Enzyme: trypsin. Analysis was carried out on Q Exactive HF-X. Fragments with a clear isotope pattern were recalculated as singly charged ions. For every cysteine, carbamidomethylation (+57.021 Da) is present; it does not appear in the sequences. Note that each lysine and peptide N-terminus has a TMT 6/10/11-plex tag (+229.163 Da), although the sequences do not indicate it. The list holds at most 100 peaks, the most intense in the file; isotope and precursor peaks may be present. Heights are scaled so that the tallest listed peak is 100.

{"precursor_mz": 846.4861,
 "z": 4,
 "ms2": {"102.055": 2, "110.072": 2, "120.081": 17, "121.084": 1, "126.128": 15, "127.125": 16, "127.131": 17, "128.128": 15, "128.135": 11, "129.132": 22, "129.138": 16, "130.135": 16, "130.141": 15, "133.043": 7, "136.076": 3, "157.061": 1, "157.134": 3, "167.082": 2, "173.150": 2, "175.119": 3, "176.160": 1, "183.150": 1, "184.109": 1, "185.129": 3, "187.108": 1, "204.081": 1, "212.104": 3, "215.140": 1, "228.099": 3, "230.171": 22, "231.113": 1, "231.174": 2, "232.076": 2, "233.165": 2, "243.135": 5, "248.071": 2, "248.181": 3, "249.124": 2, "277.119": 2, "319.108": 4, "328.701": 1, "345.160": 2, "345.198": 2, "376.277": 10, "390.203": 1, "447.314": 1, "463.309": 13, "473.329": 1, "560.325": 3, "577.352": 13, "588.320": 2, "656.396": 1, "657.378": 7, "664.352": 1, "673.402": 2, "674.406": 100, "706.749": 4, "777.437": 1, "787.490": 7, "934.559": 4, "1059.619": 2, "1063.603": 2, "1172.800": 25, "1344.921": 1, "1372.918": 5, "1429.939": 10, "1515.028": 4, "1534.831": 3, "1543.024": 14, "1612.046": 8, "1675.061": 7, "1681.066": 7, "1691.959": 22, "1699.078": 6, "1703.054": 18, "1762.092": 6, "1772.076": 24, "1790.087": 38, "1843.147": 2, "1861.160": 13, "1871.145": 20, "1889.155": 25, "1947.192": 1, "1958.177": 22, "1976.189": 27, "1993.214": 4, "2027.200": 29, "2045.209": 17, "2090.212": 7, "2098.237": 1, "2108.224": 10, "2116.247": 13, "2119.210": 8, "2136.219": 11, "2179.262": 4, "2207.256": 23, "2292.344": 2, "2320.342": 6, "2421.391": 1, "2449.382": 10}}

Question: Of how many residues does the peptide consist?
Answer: It has 22 residues.

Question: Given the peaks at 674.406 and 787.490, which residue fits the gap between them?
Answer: They sit 113.084 apart, and that matches leucine or isoleucine (L/I) (residue mass 113.084).

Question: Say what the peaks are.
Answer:
ion	m/z
y(1)	376.277
y(2)	463.309
y(3)	577.352
y(4)	674.406
y(5)	787.490
y(6)	934.559
y(7)	1063.603
b(4)	1172.800
b(6)	1372.918
b(7)	1429.939
b(8)	1543.024
b(9)	1703.054
b(10)	1790.087
b(11)	1889.155
b(12)	1976.189
b(13)	2136.219
b(14)	2207.256
b(15)	2320.342
b(16)	2449.382
y(3)-17	560.325
y(4)-18	656.396
y(4)-17	657.378
y(4)-18^2	328.701
b(10)-18	1772.076
b(11)-18	1871.145
b(12)-18	1958.177
b(13)-17	2119.210
a(6)	1344.921
a(8)	1515.028
a(9)	1675.061
a(10)	1762.092
a(11)	1861.160
a(13)	2108.224
a(14)	2179.262
a(15)	2292.344
a(16)	2421.391
internal AL-28	157.134
internal PN-28	184.109
internal AL	185.129
internal SV	187.108
internal CA-28	204.081
internal PN	212.104
internal LE-28	215.140
internal CA	232.076
internal LE	243.135
internal CS	248.071
internal EF-28	249.124
internal EF	277.119
internal SCA	319.108
internal CAL	345.160
internal LEF	390.203
immonium E	102.055
immonium F	120.081
immonium C(cam)	133.043
intact tag	230.171
reporter	126.128
reporter	127.125
reporter	127.131
reporter	128.128
reporter	128.135
reporter	129.132
reporter	129.138
reporter	130.135
reporter	130.141
immonium F iso1	121.084
intact tag iso1	231.174

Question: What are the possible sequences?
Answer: KKLDSLGLCSVSCALEFIPNSK
Probability: 0.99

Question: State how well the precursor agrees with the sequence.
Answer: Theoretical m/z 846.4867; mass error -0.7 ppm.

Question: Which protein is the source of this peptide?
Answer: Translational activator of cytochrome c oxidase 1 (TACO1, Q9BSH4), residues 244 to 265.